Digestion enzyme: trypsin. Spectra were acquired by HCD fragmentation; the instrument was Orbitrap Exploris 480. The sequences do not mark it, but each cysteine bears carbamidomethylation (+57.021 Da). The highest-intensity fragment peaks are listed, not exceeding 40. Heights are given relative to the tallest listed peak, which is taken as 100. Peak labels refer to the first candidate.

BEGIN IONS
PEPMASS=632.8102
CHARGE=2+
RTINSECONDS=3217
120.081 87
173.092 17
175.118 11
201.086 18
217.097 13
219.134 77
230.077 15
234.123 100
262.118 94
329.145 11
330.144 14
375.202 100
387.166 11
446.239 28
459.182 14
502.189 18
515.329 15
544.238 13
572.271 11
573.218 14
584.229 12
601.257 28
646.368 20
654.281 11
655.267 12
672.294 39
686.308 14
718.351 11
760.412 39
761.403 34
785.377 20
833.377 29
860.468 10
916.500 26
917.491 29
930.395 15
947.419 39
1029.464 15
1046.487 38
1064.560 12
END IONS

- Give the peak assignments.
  [(219.134, "y2"), (262.118, "b2"), (375.202, "b3"), (446.239, "b4"), (718.351, "b7"), (833.377, "b8"), (947.419, "b9"), (1046.487, "b10"), (930.395, "b9-NH3"), (1029.464, "b10-NH3"), (234.123, "a2"), (230.077, "internal DN"), (329.145, "internal DNV"), (120.081, "immonium F")]

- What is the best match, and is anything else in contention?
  {"NFLAGSQDNVIS": 0.99}

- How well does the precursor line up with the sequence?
  The theoretical m/z is 632.8120, which gives an error of -2.9 ppm.

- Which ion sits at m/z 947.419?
  At m/z 947.419: b9, corresponding to the first 9 residues (NFLAGSQDN), charge 1+.

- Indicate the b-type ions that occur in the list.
  b2, b3, b4, b7, b8, b9 and b10.

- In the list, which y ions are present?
  y2.